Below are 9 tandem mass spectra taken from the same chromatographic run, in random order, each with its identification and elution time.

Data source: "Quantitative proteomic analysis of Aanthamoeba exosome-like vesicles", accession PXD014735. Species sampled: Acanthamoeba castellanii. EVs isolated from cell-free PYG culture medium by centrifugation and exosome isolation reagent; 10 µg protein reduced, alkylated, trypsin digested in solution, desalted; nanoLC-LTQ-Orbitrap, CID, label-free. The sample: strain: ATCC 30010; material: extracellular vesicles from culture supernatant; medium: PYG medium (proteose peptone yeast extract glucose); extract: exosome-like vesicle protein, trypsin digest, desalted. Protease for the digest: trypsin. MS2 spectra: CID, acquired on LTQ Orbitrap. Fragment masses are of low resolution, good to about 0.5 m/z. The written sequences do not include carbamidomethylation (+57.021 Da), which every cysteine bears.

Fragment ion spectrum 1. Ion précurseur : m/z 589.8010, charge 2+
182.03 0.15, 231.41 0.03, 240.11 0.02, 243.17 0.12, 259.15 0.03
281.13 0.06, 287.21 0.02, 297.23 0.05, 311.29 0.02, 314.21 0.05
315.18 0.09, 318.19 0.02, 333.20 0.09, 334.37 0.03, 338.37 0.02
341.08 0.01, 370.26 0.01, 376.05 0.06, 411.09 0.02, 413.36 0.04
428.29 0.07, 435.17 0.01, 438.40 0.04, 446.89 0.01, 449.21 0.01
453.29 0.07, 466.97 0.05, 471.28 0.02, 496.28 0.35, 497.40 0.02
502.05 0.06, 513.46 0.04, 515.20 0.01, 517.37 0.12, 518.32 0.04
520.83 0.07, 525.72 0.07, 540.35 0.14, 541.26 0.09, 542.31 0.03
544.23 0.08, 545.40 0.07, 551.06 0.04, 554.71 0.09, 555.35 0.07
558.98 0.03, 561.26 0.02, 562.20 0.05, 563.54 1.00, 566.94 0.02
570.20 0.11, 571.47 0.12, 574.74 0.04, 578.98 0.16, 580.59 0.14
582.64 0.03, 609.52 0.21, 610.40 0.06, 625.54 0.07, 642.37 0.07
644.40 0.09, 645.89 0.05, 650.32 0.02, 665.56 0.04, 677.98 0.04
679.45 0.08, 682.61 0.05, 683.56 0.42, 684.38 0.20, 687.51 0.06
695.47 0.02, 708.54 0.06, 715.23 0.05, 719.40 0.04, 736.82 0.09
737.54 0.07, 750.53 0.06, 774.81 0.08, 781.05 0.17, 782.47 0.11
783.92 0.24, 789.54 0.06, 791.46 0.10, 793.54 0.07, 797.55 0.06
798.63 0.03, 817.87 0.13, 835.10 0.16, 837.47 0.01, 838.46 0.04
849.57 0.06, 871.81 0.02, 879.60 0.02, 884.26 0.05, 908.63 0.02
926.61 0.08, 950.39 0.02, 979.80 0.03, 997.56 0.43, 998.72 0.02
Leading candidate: LEVEVLNEAY, almost certain
Ion assignments: y1 = 182.03 | b2 = 243.17 | a3 = 314.21 | b4-H2O = 453.29 | b4 = 471.28 | y4 = 496.28 | y4 13C = 497.40 | b5 = 570.20 | y5 = 609.52 | y5 13C = 610.40 | b6 = 683.56 | b6 13C = 684.38 | y6 = 708.54 | b7 = 797.55 | b7 13C = 798.63 | b8 = 926.61 | b9 = 997.56 | b9 13C = 998.72
RT: 48.7 min

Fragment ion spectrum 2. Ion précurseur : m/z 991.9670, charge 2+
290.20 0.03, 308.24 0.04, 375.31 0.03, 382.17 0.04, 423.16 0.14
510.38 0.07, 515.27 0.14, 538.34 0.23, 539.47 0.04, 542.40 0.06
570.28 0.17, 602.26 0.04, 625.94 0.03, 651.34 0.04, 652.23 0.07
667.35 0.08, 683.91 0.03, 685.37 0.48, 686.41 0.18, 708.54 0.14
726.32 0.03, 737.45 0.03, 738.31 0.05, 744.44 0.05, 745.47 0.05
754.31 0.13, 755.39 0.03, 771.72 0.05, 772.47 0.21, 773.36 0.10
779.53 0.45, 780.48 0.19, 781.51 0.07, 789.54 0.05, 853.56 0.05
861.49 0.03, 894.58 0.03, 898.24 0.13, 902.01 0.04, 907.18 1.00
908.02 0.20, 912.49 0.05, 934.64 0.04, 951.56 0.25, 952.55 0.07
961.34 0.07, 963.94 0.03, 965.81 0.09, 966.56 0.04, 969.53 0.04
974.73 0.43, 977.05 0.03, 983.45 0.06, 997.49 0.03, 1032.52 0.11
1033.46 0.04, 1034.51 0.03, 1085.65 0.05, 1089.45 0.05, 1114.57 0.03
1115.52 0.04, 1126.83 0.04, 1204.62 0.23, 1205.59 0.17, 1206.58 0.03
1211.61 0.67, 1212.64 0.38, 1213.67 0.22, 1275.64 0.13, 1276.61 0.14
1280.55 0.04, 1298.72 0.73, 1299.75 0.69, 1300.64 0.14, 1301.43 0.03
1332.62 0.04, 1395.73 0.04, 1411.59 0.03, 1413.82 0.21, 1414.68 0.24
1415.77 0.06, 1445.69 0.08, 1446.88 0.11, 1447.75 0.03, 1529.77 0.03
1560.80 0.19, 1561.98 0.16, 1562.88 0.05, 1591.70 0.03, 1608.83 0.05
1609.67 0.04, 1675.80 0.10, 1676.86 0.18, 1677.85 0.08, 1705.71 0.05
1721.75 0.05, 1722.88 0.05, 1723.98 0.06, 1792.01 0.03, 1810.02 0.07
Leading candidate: GLHDFDSPYGDAGLYLSR, almost certain
Ion assignments: b3-H2O = 290.20 | b3 = 308.24 | y3 = 375.31 | b4 = 423.16 | y4 = 538.34 | y4 13C = 539.47 | a5 = 542.40 | b5 = 570.28 | y5 = 651.34 | b6-H2O = 667.35 | b6 = 685.37 | b6 13C = 686.41 | y6 = 708.54 | a7 = 744.44 | b7-H2O = 754.31 | b7 = 772.47 | b7 13C = 773.36 | y7 = 779.53 | y7 13C = 780.48 | y8 = 894.58 | y16++ = 907.18 | y9 = 951.56 | y9 13C = 952.55 | b9 = 1032.52 | b9 13C = 1033.46 | b10 = 1089.45 | y10 = 1114.57 | b11 = 1204.62 | b11 13C = 1205.59 | y11 = 1211.61 | y11 13C = 1212.64 | b12 = 1275.64 | y12 = 1298.72 | y12 13C = 1299.75 | b13 = 1332.62 | y13-H2O = 1395.73 | y13 = 1413.82 | b14 = 1445.69 | y14 = 1560.80 | y14 13C = 1561.98 | b15 = 1608.83 | b15 13C = 1609.67 | y15 = 1675.80 | b16 = 1721.75 | b16 13C = 1722.88
RT: 47.5 min

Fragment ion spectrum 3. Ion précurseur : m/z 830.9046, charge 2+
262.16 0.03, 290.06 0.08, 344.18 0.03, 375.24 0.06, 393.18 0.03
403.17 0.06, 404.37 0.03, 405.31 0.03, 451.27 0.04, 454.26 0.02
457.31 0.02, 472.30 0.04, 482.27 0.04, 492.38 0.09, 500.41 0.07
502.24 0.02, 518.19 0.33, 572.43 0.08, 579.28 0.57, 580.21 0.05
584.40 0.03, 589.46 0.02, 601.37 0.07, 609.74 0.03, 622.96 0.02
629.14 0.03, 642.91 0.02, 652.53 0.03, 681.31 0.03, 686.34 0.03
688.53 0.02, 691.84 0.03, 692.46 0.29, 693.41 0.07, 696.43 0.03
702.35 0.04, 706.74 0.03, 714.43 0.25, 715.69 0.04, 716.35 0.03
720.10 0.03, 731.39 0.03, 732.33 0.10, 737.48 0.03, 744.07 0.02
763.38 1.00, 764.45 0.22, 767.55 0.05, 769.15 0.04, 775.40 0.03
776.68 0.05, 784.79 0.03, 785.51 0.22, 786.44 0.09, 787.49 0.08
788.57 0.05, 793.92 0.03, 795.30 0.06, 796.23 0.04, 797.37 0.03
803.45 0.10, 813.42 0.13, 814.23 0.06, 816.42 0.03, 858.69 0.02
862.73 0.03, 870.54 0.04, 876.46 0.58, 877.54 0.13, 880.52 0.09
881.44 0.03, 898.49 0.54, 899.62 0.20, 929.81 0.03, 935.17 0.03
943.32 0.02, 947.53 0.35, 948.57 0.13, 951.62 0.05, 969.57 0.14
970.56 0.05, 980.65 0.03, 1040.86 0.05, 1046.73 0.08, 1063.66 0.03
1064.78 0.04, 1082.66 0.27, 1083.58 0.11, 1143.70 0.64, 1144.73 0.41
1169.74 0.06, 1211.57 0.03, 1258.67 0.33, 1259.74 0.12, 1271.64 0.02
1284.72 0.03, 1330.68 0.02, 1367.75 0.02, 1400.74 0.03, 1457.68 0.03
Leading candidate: SSDIDPVAIAISDDSR, almost certain
Ion assignments: b3 = 290.06 | a4 = 375.24 | b4 = 403.17 | y4 = 492.38 | b5 = 518.19 | y11++ = 572.43 | y5 = 579.28 | y5 13C = 580.21 | y6 = 692.46 | y6 13C = 693.41 | b7-H2O = 696.43 | b7 = 714.43 | y7 = 763.38 | y7 13C = 764.45 | b8 = 785.51 | b8 13C = 786.44 | a9 = 870.54 | y8 = 876.46 | y8 13C = 877.54 | b9-H2O = 880.52 | b9-H2O 13C = 881.44 | b9 = 898.49 | b9 13C = 899.62 | y9 = 947.53 | y9 13C = 948.57 | b10-H2O = 951.62 | b10 = 969.57 | b10 13C = 970.56 | y10 = 1046.73 | b11 = 1082.66 | b11 13C = 1083.58 | y11 = 1143.70 | y11 13C = 1144.73 | b12 = 1169.74 | y12 = 1258.67 | y12 13C = 1259.74 | b13 = 1284.72
RT: 46.7 min

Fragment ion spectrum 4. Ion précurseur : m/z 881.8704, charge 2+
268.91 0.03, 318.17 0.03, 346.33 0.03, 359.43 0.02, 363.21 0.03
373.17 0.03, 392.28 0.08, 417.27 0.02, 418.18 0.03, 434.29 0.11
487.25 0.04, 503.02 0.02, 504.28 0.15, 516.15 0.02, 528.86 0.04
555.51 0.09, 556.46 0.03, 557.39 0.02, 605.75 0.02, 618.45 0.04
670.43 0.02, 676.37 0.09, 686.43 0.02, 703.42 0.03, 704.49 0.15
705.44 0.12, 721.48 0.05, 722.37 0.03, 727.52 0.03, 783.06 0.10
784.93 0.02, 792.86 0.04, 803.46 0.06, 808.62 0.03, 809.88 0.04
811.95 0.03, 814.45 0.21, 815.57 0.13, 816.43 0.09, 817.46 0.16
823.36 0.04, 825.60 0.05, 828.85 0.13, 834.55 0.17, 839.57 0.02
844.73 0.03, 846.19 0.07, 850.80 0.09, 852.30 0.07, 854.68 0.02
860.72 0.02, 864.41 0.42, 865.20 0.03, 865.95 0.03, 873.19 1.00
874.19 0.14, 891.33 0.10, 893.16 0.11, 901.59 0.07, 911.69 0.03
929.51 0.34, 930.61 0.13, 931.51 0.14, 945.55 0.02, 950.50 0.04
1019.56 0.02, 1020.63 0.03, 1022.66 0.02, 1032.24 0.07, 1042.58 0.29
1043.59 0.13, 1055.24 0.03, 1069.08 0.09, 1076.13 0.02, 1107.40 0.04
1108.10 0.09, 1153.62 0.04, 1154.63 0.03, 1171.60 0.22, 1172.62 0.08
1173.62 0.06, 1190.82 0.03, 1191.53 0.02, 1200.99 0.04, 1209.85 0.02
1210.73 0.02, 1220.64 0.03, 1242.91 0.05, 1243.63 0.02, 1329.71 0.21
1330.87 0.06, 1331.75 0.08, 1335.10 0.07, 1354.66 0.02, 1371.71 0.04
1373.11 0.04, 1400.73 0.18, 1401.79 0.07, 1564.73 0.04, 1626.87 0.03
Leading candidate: QAYASAEIDSGDYGCR, almost certain
Ion assignments: y2-NH3 = 318.17 | b3-NH3 = 346.33 | b3 = 363.21 | y3 = 392.28 | b4-NH3 = 417.27 | b4 = 434.29 | b5-NH3 = 504.28 | y4 = 555.51 | y4 13C = 556.46 | y5 = 670.43 | b7-H2O = 703.42 | b7-NH3 = 704.49 | b7 = 721.48 | y6 = 727.52 | y7 = 814.45 | y7 13C = 815.57 | b8-NH3 = 817.46 | b8 = 834.55 | parent-H2O++ = 873.19 | y8 = 929.51 | y8 13C = 930.61 | b9-H2O = 931.51 | b10-NH3 = 1019.56 | y9 = 1042.58 | y9 13C = 1043.59 | y10-H2O = 1153.62 | y10 = 1171.60 | y10 13C = 1172.62 | b12-NH3 = 1191.53 | y12 = 1329.71 | y12 13C = 1330.87 | b13-NH3 = 1354.66 | b13 = 1371.71 | y13 = 1400.73 | y13 13C = 1401.79
RT: 30.6 min

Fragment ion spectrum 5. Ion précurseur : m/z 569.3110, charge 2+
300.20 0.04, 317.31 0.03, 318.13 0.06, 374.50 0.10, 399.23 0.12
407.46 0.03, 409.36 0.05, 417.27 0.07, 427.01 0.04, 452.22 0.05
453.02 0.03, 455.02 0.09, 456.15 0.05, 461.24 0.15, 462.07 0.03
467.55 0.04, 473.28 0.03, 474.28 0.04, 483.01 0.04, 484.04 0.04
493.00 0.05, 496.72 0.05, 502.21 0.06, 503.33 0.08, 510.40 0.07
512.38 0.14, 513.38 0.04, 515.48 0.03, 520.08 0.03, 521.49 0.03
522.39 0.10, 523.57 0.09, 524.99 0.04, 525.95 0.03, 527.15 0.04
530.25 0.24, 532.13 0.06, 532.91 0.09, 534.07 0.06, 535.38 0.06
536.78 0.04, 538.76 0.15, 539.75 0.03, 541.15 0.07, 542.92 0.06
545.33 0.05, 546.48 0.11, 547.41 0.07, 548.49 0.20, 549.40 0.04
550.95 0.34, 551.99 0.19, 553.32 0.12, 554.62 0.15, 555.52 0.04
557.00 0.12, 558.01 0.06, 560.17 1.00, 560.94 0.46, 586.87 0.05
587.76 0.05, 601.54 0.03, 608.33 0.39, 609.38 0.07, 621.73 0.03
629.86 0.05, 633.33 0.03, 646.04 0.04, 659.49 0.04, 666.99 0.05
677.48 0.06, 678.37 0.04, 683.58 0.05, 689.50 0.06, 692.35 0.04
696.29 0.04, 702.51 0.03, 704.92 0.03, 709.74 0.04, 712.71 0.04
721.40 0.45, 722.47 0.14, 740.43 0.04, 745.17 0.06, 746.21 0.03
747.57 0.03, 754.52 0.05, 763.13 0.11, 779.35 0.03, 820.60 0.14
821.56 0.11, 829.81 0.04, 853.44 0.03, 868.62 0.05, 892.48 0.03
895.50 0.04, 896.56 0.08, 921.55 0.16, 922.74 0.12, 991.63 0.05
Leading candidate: TDTVLFSGAVK, almost certain
Ion assignments: y3 = 317.31 | b3 = 318.13 | b4-H2O = 399.23 | b4 = 417.27 | y5 = 461.24 | y5 13C = 462.07 | b5 = 530.25 | parent-H2O++ = 560.17 | y6 = 608.33 | y6 13C = 609.38 | y7 = 721.40 | y7 13C = 722.47 | y8 = 820.60 | b9 = 892.48 | y9 = 921.55 | y9 13C = 922.74
RT: 41.1 min

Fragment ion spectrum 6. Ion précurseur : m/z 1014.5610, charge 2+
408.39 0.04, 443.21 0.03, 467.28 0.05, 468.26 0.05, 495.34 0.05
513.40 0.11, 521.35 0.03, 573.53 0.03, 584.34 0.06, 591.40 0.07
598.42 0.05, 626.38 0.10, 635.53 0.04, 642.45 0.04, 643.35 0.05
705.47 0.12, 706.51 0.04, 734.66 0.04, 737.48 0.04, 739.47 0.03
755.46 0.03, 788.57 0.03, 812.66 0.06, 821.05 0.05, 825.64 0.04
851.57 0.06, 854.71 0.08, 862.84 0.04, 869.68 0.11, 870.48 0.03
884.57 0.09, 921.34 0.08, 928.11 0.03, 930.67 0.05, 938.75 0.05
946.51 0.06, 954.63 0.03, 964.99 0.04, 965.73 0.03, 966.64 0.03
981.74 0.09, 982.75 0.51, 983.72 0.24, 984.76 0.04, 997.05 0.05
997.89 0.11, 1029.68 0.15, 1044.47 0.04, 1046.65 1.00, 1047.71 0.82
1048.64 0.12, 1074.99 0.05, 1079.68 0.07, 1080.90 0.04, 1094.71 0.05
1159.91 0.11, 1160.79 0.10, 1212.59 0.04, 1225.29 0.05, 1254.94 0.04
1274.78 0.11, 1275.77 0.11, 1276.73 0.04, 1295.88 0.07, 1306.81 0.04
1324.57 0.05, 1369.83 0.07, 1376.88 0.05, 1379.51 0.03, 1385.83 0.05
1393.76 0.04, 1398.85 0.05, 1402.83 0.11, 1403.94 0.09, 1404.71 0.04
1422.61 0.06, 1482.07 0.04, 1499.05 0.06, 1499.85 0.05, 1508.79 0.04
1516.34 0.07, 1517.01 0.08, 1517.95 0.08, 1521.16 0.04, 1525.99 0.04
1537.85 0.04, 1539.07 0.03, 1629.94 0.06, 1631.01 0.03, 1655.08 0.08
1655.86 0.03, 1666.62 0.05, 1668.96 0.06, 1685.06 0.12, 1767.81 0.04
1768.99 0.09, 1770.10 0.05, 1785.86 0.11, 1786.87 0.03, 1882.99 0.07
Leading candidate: AVTGAIIQDIPSQVNNFIK, almost certain
Ion assignments: b6-H2O = 495.34 | b6 = 513.40 | y4 = 521.35 | a7 = 598.42 | b7 = 626.38 | y5 = 635.53 | y6 = 734.66 | b8-NH3 = 737.48 | b9-H2O = 851.57 | b9 = 869.68 | b9 13C = 870.48 | a10 = 954.63 | b10 = 982.75 | b10 13C = 983.72 | y9-NH3 = 1029.68 | y9 = 1046.65 | y9 13C = 1047.71 | b11 = 1079.68 | y10 = 1159.91 | y10 13C = 1160.79 | y11 = 1274.78 | y11 13C = 1275.77 | b14-NH3 = 1376.88 | y12-NH3 = 1385.83 | y12 = 1402.83 | y12 13C = 1403.94 | b17 = 1768.99 | b17 13C = 1770.10
RT: 57.4 min

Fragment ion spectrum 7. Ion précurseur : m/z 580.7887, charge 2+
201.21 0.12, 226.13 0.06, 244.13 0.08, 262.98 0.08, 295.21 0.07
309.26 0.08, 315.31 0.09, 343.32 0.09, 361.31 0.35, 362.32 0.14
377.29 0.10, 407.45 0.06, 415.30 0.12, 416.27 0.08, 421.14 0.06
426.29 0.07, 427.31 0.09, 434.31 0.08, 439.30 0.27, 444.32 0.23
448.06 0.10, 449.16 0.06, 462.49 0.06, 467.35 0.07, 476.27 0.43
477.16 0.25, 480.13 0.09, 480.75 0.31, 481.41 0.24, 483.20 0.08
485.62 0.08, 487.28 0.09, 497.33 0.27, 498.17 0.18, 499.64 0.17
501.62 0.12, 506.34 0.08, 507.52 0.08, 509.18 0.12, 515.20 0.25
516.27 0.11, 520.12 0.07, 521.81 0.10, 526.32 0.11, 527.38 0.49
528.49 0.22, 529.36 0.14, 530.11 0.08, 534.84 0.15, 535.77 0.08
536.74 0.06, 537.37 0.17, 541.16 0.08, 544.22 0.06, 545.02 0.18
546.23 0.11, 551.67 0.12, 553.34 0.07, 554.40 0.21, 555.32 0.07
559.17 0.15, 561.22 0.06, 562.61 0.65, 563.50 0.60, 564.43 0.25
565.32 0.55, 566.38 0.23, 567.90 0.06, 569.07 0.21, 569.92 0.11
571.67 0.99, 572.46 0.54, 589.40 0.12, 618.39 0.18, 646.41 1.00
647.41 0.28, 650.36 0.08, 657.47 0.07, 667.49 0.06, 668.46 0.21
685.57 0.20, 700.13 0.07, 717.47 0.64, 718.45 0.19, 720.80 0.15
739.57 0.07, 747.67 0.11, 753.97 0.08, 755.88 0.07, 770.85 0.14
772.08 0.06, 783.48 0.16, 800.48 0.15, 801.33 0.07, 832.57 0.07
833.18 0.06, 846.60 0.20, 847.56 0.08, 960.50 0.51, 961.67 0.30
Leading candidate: SLNEAGLDWR, almost certain
Ion assignments: b2 = 201.21 | b3 = 315.31 | y2 = 361.31 | b4-H2O = 426.29 | b4-NH3 = 427.31 | b4 = 444.32 | y3 = 476.27 | y8++ = 480.75 | b5-H2O = 497.33 | y9++ = 537.37 | b6-H2O = 554.40 | parent-H2O++ = 571.67 | y4 = 589.40 | y5 = 646.41 | y5 13C = 647.41 | a7 = 657.47 | b7-H2O = 667.49 | b7-NH3 = 668.46 | b7 = 685.57 | y6 = 717.47 | y6 13C = 718.45 | b8-NH3 = 783.48 | b8 = 800.48 | b8 13C = 801.33 | y7 = 846.60 | y7 13C = 847.56 | y8 = 960.50 | y8 13C = 961.67
RT: 41.4 min

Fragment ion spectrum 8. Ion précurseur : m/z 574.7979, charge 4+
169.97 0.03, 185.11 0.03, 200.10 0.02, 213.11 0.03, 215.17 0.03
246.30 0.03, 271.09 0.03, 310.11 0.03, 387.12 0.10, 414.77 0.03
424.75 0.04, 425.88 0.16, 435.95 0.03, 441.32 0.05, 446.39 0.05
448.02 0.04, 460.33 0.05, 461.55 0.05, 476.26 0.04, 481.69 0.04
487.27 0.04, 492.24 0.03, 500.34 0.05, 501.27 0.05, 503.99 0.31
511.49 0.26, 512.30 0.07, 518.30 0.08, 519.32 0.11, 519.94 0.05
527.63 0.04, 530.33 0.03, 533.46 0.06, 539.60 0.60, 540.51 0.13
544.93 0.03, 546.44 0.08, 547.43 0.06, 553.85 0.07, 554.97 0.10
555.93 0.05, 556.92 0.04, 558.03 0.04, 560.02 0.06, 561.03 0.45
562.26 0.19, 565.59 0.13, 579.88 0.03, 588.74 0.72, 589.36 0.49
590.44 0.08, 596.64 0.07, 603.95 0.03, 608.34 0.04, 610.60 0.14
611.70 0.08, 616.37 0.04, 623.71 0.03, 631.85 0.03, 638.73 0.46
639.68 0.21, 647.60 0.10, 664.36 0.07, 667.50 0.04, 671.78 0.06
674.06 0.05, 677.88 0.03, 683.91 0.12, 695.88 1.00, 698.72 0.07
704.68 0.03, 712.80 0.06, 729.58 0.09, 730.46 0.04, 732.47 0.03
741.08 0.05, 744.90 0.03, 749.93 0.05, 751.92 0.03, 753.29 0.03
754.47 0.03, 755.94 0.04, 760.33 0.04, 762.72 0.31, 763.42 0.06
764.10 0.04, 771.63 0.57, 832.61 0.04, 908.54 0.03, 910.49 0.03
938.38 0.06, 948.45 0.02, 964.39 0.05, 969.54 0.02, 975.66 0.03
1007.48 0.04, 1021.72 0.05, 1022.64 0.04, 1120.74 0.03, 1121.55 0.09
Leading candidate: LVDEHGADALVVASAGFTPDRR, almost certain
Ion assignments: b2 = 213.11 | y12+++ = 425.88 | y3 = 446.39 | y9++ = 503.99 | b10++ = 511.49 | y10++ = 539.60 | b11++ = 561.03 | y11++ = 588.74 | b12++ = 610.60 | y12++ = 638.73 | b9 = 908.54
RT: 45.2 min

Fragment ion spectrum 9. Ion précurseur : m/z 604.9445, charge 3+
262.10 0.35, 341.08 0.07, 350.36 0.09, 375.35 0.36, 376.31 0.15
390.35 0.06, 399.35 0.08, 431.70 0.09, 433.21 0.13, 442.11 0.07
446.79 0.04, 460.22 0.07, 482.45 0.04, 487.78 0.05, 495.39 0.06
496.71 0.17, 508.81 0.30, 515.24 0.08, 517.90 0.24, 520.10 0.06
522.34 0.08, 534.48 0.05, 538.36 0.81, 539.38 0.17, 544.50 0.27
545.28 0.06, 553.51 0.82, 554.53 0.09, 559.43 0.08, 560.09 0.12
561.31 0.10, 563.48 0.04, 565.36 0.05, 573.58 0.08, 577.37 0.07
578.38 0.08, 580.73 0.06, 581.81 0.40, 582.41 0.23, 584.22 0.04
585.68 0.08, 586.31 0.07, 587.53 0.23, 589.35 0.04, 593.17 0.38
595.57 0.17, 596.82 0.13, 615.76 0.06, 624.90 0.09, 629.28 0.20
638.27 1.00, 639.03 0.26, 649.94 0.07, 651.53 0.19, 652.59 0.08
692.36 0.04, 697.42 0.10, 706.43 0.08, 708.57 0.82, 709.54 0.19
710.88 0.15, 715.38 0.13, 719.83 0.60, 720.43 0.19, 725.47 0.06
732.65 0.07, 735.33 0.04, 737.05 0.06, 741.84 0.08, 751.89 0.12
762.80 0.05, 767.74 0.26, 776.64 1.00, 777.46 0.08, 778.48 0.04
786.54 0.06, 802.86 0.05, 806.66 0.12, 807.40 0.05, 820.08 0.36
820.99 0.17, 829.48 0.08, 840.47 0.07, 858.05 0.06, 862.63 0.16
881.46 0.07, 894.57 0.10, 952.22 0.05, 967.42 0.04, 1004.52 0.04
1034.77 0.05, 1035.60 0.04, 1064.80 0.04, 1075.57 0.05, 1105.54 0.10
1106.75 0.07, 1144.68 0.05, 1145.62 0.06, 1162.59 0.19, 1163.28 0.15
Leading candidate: HDFDSPYGDAGLYLSR, almost certain
Ion assignments: y2 = 262.10 | b6++ = 350.36 | y3 = 375.35 | y7++ = 390.35 | b7++ = 431.70 | b9-H2O++ = 508.81 | b4 = 515.24 | b9++ = 517.90 | y4 = 538.36 | y4 13C = 539.38 | b10-H2O++ = 544.50 | b10++ = 553.51 | b11++ = 581.81 | b12++ = 638.27 | y12++ = 649.94 | y5 = 651.53 | y5 13C = 652.59 | y6 = 708.57 | y6 13C = 709.54 | b13-H2O++ = 710.88 | b13++ = 719.83 | b14++ = 776.64 | b15++ = 820.08 | y8 = 894.57 | b10 = 1105.54 | b11 = 1162.59
RT: 45.1 min